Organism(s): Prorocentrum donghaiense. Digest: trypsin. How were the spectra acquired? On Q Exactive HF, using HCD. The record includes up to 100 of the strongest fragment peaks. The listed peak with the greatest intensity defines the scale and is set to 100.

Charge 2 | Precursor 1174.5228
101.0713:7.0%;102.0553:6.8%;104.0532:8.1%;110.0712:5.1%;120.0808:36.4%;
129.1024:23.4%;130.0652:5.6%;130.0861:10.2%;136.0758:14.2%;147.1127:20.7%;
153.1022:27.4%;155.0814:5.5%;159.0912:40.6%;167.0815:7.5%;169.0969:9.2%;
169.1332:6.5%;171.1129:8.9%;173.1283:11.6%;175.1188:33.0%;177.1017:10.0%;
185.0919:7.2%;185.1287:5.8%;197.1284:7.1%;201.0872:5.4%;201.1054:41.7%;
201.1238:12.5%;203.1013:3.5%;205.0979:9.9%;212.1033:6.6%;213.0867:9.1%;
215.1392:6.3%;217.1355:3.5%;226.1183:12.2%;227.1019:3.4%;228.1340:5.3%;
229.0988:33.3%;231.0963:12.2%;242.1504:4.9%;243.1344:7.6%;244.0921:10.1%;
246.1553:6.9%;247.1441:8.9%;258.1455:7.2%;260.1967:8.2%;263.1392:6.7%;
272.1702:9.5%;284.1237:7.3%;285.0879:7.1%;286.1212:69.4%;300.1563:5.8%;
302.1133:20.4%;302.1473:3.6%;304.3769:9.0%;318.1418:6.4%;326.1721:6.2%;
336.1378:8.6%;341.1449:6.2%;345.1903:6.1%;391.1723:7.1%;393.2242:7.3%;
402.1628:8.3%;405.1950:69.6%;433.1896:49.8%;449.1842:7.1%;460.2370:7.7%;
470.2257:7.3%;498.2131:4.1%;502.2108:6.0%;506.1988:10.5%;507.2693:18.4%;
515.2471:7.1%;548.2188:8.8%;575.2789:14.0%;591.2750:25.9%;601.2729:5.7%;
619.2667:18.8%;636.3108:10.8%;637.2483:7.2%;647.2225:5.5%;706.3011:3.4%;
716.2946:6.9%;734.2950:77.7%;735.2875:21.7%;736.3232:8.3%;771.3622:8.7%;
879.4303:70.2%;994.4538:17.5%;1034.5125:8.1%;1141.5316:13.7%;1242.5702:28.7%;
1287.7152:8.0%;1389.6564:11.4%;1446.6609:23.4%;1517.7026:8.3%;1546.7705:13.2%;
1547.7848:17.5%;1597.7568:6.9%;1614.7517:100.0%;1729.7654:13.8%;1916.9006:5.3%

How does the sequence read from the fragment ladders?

The precursor has m/z 1174.5228 and charge 2+, which gives a neutral mass of 2347.031 Da.

y ions, from the C-terminus, starting at water plus a proton (19.018):
y1 175.1188: +156.1010 = R
y2 246.1553: +71.0365 = A
y3 393.2242: +147.0689 = F
y4 507.2693: +114.0451 = N
y5 636.3108: +129.0415 = E
y? 879.4303: +243.1195 = perhaps D + K, or G + W, or R + S (order unknown)
y? 994.4538: +115.0235 = D
y? 1141.5316: +147.0778 = F
y? 1242.5702: +101.0386 = T
y? 1389.6564: +147.0862 = F
y? 1446.6609: +57.0045 = G
y? 1517.7026: +71.0417 = A
y? 1614.7517: +97.0491 = P
y? 1729.7654: +115.0137 = D
Going from the last y ion to the whole peptide (MH+): 618.27 = a stretch of undetermined residues

b-ion series, N-terminus onward, starting at 1.007 (a proton):
b2 229.0988: +228.0915 = perhaps D + L/I, or E + V, or M + P, or N + N (order unknown)
b3 286.1212: +57.0224 = G
b4 433.1896: +147.0684 = F
b5 619.2667: +186.0771 = W
b6 734.2950: +115.0283 = D

Partial sequence: (228.0915 Da)GFWDPAGFTFD(243.1195 Da)ENFAR.

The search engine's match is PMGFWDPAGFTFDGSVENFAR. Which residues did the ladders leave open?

Gap 228.0915 -> PM (228.093)
Gap 243.1195 -> GSV (243.122)
Whole peptide: calculated 2347.037 Da, measured 2347.031.

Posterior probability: 99%
Assignments:
  102.0553 imm. E
  104.0532 imm. M
  120.0808 imm. F
  159.0912 imm. W
  169.0969 internal PA
  175.1188 y1
  177.1017 internal GF-CO
  185.0919 internal DP-CO
  201.1054 a2
  205.0979 internal GF
  213.0867 internal DP
  226.1183 internal PAG
  229.0988 b2
  244.0921 internal EN
  246.1553 y2
  284.1237 internal DPA
  286.1212 b3
  302.1133 internal WD
  336.1378 internal MGF
  341.1449 internal DPAG
  393.2242 y3
  405.1950 a4
  433.1896 b4
  449.1842 internal FWD
  506.1988 internal GFWD
  507.2693 y4
  591.2750 a5
  619.2667 b5
  636.3108 y5
  706.3011 a6
  734.2950 b6
  879.4303 y8
  994.4538 y9
  1141.5316 y10
  1242.5702 y11
  1389.6564 y12
  1446.6609 y13
  1517.7026 y14
  1614.7517 y15
  1729.7654 y16